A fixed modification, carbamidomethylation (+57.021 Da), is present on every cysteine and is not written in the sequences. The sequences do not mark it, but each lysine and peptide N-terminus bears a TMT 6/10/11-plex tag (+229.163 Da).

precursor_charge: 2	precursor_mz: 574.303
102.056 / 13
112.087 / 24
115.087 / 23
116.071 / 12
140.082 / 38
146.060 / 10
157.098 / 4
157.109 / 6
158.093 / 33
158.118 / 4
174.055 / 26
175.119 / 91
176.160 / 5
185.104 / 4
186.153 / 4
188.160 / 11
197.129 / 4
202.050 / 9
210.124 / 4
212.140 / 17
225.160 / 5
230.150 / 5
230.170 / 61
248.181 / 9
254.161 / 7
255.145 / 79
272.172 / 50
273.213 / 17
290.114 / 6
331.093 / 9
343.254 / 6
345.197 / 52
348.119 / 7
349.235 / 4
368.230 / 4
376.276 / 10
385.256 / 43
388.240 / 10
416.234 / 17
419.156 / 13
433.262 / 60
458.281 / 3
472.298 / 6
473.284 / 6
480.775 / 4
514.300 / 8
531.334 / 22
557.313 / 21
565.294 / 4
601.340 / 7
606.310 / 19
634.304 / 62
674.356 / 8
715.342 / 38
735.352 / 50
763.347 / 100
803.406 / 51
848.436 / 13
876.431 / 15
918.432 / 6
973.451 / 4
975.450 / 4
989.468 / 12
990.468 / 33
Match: DAW[Dioxidation]EIPR
Confidence: 0.90
Other candidates: none found
Mods: dioxidation on W3; Matched intensity: 67%; Backbone bonds with an ion: 6 of 6; Residues the ladder does not order: none
Fragment annotation:
175.119: y1
272.172: y2
385.256: y3
514.300: y4
803.406: y6
345.197: b1
416.234: b2
634.304: b3
763.347: b4
876.431: b5
157.109: y1-H2O
158.093: y1-NH3
254.161: y2-H2O
255.145: y2-NH3
368.230: y3-NH3
715.342: y5-NH3
388.240: a2
606.310: a3
735.352: a4
848.436: a5
565.294: parent-H2O 2+
290.114: internal-AW[Dioxidation]
348.119: internal-W[Dioxidation]E
419.156: internal-AW[Dioxidation]E
102.056: Imm-E
112.087: Imm-R-NH3
230.170: intact tag

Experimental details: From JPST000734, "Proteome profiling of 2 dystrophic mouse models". Species: Mus musculus. Digestion: trypsin. Mass spectrometer Q Exactive, fragmentation HCD.